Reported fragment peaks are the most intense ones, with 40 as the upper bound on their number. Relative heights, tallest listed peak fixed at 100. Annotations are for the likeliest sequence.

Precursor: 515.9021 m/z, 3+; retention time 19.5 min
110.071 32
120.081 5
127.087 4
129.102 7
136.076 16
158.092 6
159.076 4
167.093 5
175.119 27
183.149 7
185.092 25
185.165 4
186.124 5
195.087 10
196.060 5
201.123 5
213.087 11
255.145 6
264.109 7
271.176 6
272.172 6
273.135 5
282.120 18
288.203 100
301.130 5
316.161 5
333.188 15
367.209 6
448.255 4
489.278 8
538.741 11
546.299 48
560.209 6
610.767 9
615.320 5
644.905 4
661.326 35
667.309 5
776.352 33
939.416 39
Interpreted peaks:
546.299	y(6)
939.416	y(9)
661.326	y(7)
776.352	y(8)
110.071	Imm-H
175.119	y(1)
185.092	a(2)
282.120	internal SGH
136.076	Imm-Y
333.188	y(3)
538.741	y(10)++
213.087	b(2)
195.087	internal GH
610.767	y(12)++
489.278	y(5)
264.109	internal SGH-H2O
158.092	y(1)-NH3
167.093	internal GH-CO
201.123	internal LS
316.161	y(3)-NH3
301.130	internal HY
667.309	y(13)++
273.135	internal HY-CO
159.076	internal SA
Peptide candidates:
#1 DPLSGHYDDGGVSAR: very strong, 99%
PTMs: none; Elemental formula: C64H96N20O25; Calculated monoisotopic mass: 1544.6855 Da; Mass error: -0.7 ppm; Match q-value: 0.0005; Peptide ends: one end was not made by the enzyme; Order not shown by the fragments: D1-P2, S4-G5, G11-V12, S13-A14

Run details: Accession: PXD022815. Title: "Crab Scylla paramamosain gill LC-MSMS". This one is from Scylla paramamosain. Proteins were digested with trypsin. Spectra were acquired by HCD fragmentation; the instrument was Orbitrap Fusion Lumos.